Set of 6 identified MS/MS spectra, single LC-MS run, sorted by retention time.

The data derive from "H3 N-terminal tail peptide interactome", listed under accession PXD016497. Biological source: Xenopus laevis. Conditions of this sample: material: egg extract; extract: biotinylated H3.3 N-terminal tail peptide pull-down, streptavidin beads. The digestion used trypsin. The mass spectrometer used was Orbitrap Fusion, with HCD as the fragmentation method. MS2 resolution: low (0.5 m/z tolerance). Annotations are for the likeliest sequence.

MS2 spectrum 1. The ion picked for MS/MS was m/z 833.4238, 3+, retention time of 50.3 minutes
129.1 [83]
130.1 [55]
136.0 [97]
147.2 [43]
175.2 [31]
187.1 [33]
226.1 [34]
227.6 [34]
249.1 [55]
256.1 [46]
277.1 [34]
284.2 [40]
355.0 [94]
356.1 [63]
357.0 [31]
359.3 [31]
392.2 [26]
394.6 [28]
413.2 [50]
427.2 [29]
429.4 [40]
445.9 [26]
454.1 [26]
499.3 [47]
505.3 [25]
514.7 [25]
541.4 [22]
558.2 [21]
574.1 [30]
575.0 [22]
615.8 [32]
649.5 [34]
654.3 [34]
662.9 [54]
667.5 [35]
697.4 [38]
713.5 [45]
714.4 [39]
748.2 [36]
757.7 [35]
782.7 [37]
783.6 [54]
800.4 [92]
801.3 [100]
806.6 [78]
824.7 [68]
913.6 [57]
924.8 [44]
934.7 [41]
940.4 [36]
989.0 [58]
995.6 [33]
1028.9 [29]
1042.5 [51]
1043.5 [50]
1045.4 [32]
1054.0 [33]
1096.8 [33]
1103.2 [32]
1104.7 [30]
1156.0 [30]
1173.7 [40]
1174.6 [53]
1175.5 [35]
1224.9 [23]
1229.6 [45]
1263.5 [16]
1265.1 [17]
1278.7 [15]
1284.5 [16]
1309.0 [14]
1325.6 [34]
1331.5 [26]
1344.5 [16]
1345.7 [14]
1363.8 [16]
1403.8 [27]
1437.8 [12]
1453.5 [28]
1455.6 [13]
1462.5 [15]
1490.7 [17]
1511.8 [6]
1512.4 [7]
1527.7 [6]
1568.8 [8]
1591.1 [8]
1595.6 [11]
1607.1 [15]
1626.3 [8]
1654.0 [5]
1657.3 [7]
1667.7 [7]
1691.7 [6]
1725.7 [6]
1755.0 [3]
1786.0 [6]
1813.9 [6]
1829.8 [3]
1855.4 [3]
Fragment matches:
y1 +K: 147.2
y7: 713.5
y8 +S: 800.4
y9 +I: 913.6
y10 +E: 1042.5
y12 +PW: 1325.6
y17^2: 940.4
y19^2 +LN: 1054.0
b2 +IY: 277.1
b3 +D: 392.2
b4 +L: 505.3
b10: 1173.7
b15: 1786.0
y1-18: 129.1
b13-17: 1568.8
imm(Y): 136.0
Best match: IYDLNKPEAEPWEISGHTSAIK (prob. 99%)
Neutral mass: 2497.250 Da

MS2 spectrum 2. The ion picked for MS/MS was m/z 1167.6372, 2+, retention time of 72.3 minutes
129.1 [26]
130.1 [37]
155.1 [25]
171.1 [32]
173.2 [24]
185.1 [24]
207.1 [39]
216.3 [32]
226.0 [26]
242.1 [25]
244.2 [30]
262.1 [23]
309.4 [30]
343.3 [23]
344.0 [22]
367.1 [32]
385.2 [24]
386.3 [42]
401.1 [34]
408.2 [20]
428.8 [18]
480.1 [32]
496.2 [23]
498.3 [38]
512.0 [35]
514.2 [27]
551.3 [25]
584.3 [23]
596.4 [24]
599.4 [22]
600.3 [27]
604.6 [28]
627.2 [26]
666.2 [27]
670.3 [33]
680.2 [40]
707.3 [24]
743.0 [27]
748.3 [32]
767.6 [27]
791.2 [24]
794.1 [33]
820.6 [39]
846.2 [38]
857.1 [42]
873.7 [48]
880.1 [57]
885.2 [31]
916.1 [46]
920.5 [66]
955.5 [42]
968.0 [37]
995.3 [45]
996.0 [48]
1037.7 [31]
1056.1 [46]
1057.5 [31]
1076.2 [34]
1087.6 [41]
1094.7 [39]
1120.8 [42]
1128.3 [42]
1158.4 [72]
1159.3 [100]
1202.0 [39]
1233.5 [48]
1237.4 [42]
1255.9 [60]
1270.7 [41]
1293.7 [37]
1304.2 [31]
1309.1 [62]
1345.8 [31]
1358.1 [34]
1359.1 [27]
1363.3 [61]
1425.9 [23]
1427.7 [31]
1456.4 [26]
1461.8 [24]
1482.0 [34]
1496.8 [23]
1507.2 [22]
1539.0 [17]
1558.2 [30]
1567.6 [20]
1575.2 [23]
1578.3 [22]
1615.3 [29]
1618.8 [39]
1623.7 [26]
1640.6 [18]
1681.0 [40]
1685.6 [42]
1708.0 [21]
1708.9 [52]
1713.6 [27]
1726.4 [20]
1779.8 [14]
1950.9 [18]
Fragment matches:
y3 +HTK: 385.2
y4 +I: 498.3
y9: 1094.7
y13^2: 748.3
y15 +PD: 1708.0
y18^2 +IGI: 996.0
b3 +EVD: 344.0
b5 +IG: 514.2
b6 +I: 627.2
b16: 1708.9
y1-18: 129.1
b5-18: 496.2
a6: 599.4
precursor-18^2: 1158.4
Best match: EVDIGIPDSTGRLEILQIHTK (prob. 90%)
Neutral mass: 2333.260 Da

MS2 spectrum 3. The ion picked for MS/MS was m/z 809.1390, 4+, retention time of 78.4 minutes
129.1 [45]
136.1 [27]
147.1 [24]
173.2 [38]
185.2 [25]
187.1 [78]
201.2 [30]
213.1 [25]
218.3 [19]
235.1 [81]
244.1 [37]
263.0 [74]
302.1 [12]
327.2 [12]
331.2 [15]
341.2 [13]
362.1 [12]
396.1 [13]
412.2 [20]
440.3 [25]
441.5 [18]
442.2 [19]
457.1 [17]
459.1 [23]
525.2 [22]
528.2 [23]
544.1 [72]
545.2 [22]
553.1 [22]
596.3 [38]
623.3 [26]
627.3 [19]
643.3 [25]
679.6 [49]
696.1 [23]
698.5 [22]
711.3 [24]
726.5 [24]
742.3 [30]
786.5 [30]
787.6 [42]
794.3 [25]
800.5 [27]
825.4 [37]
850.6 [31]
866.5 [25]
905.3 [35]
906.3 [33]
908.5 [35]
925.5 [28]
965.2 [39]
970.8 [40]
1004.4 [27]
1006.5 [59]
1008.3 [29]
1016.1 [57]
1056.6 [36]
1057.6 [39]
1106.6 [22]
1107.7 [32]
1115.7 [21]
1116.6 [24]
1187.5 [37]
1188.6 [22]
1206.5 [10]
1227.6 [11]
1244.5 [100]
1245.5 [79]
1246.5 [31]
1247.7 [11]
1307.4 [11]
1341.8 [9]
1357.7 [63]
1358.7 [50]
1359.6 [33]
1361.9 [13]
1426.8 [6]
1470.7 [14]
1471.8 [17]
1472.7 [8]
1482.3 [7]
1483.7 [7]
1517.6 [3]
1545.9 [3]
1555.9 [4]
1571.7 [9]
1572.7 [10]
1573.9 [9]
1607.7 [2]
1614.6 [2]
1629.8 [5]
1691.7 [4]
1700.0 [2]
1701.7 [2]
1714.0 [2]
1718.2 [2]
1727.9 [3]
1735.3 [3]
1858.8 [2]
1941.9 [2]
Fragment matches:
y1 +K: 147.1
y2 +A: 218.3
y3 +I: 331.2
y5 +HQ: 596.3
y6 +D: 711.3
y8 +DV: 925.5
y9 +M: 1056.6
y10 +M: 1187.5
y11 +G: 1244.5
y11^2: 623.3
y12 +L: 1357.7
y13 +I: 1470.7
y14 +T: 1571.7
y14^2: 786.5
y16 +GA: 1700.0
y16^2: 850.6
y18^2 +ND: 965.2
y21^2 +TVT: 1115.7
b2 +MM: 263.0
b3 +V: 362.1
b8: 905.3
b9 +V: 1004.4
b10^2 +T: 553.1
y1-18: 129.1
y2-17: 201.2
y4-17: 442.2
y11-17: 1227.6
y21-18^2: 1106.6
b14-17: 1517.6
b18-18: 1858.8
a2: 235.1
b4-18 or y4: 459.1
b28^3 or y19-18^2: 1006.5
y10 isotope: 1188.6
y11 isotope: 1245.5
y12 isotope: 1358.7
y14 isotope: 1572.7
Best match: MMVDKDGQVTVTNDGATILGMMDVDHQIAK (prob. 99%)
Neutral mass: 3232.527 Da

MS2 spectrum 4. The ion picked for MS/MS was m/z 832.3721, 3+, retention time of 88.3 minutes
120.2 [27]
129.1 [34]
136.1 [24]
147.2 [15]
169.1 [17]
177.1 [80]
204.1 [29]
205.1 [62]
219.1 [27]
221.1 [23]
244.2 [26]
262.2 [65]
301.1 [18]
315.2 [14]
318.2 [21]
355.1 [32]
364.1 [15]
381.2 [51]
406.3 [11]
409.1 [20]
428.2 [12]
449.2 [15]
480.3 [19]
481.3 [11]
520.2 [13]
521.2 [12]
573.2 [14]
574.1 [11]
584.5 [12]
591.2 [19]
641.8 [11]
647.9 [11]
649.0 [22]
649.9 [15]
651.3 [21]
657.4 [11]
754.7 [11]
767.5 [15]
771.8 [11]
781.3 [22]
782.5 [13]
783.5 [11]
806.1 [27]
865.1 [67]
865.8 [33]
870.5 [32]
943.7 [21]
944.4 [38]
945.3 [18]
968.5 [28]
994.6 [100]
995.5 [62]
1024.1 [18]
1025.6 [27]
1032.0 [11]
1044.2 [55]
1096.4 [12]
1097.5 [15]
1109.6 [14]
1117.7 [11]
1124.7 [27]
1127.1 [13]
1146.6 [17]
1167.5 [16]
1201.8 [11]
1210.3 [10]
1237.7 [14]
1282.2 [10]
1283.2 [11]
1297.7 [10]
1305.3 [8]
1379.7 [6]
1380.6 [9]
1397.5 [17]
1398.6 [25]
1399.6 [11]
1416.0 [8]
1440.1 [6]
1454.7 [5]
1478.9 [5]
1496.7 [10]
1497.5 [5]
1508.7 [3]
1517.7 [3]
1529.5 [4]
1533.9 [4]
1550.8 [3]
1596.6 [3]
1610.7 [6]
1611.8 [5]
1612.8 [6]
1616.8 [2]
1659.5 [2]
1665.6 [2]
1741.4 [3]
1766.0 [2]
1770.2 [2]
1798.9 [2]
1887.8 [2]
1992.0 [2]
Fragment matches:
y1 +K: 147.2
y2 +G: 204.1
y3 +N: 318.2
y4 +M: 449.2
y5 +A: 520.2
y6 +M: 651.3
y9 +DAM: 968.5
y10 +K: 1096.4
y11 +A: 1167.5
y11^2: 584.5
y12^2 +D: 641.8
y12^3: 428.2
y13 +D: 1397.5
y14 +V: 1496.7
y15 +N: 1610.7
y15^2: 806.1
y16^2 +E: 870.5
y18^2 +TF: 994.6
y19^2 +V: 1044.2
y20^2 +F: 1117.7
b2 +GF: 205.1
b3 +G: 262.2
b4 +F: 409.1
b19^2: 1024.1
y1-18: 129.1
y3-17: 301.1
y13-18: 1379.7
y13-17: 1380.6
b3-18: 244.2
b6-18: 591.2
a2: 177.1
a4: 381.2
a5: 480.3
imm(F): 120.2
y14 isotope: 1497.5
y15 isotope: 1611.8
Best match: GFGFVTFENVDDAKDAMMAMNGK (prob. 99%)
Neutral mass: 2494.094 Da

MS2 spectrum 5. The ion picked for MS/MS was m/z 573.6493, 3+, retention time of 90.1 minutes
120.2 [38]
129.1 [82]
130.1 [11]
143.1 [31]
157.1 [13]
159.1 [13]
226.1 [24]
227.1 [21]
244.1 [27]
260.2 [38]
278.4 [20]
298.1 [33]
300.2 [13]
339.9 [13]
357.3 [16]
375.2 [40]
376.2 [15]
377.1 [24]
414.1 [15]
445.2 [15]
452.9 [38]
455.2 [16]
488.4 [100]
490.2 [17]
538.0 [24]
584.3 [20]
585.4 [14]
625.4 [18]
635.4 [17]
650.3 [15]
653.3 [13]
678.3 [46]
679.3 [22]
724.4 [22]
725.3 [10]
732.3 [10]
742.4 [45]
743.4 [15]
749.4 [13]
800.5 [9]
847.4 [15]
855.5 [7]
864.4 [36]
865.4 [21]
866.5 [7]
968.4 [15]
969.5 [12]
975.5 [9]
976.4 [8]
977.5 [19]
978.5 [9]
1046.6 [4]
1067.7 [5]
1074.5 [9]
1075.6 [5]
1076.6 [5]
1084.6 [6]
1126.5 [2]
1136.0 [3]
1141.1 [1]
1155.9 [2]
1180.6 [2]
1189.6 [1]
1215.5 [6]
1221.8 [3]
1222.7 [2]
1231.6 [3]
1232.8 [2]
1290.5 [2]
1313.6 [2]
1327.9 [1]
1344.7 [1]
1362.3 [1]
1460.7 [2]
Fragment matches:
y2 +KL: 260.2
y3 +D: 375.2
y4 +L: 488.4
y5 +F: 635.4
y6 +N: 749.4
y7 +D: 864.4
y8 +L: 977.5
b6: 584.3
b8 +SA: 742.4
b9 +L: 855.5
b11 +DN: 1084.6
b12 +F: 1231.6
b13 +L: 1344.7
y3-18: 357.3
y6-17: 732.3
y7-17: 847.4
b7-18: 653.3
b8-18: 724.4
a2: 143.1
imm(F): 120.2
y3 isotope: 376.2
b8-18 isotope: 725.3
b8 isotope: 743.4
y7 isotope: 865.4
y8 isotope: 978.5
Best match: GLKEGVSALDNFLDKL (prob. 99%)
Neutral mass: 1717.926 Da

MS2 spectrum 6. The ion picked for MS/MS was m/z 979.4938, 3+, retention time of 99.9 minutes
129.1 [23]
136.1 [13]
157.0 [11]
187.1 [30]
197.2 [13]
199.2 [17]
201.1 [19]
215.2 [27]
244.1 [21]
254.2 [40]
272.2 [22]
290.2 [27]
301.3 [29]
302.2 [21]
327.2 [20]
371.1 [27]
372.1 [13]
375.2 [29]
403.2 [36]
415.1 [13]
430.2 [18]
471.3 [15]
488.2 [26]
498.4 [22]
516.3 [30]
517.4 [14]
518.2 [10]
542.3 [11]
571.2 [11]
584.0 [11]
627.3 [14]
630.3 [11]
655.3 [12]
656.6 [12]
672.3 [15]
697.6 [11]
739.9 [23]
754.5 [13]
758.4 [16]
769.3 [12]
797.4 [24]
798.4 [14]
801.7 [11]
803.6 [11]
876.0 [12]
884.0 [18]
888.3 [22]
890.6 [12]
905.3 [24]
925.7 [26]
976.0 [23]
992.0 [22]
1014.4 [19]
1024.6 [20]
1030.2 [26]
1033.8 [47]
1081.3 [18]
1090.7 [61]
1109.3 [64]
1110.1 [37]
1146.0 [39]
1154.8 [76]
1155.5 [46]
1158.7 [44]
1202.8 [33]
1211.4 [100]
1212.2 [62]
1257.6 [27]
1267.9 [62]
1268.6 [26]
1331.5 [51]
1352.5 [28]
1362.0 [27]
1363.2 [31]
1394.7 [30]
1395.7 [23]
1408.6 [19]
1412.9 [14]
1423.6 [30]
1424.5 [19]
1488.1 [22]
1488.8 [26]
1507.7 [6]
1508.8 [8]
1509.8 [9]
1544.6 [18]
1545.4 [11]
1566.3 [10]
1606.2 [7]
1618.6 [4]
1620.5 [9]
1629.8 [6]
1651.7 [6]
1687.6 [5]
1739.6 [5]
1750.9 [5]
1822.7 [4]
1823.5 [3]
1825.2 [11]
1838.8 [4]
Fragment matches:
y3 +HSK: 371.1
y5 +SL: 571.2
y7 +PE: 797.4
y11: 1257.6
y12 +H: 1394.7
y13 +L: 1507.7
y13^2: 754.5
y17^2: 976.0
y18^2 +D: 1033.8
y20^2 +EI: 1154.8
y21^2 +L: 1211.4
y22^2 +L: 1267.9
y24^2 +GM: 1362.0
b2 +IT: 215.2
b3 +G: 272.2
b4 +M: 403.2
b5 +L: 516.3
b7 +LE: 758.4
b24^2: 1352.5
y1-18: 129.1
y18-18^2: 1024.6
b2-18: 197.2
b3-18: 254.2
a2: 187.1
a3: 244.1
a4: 375.2
a5: 488.2
b5 isotope: 517.4
y7 isotope: 798.4
Best match: ITGMLLEIDNSELLHMLESPESLHSK (prob. 99%)
Neutral mass: 2935.460 Da